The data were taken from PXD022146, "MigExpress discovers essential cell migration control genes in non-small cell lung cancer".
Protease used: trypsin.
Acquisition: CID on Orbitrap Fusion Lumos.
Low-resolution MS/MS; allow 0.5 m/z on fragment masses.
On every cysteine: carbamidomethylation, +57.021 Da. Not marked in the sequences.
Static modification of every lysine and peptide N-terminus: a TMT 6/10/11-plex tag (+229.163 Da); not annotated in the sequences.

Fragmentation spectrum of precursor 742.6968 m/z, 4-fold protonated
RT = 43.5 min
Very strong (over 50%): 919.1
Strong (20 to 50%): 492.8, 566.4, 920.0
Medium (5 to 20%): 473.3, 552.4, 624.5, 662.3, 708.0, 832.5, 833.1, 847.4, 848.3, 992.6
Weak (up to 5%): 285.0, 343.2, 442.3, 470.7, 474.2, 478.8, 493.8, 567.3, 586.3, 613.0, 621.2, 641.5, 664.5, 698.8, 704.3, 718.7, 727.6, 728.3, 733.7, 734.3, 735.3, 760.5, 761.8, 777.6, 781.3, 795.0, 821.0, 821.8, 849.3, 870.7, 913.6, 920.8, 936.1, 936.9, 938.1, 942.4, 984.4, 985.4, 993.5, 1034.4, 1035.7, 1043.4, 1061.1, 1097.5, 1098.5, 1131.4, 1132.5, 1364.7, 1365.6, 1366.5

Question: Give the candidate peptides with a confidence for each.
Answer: DLYLIHFPVSVKPGEEVIPK 0.99

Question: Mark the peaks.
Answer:
473.3,y2
1097.5,y8
777.6,y10++
821.0,y11++
870.7,y12++
919.1,y13++
613.0,y13+++
992.6,y14++
662.3,y14+++
734.3,b4
847.4,b5
492.8,b6++
1131.4,b7
566.4,b7++
664.5,b9++
832.5,b18+++
708.0,b10++ or y15+++
474.2,y2 isotope
735.3,b4 isotope
848.3,b5 isotope
1098.5,y8 isotope
1132.5,b7 isotope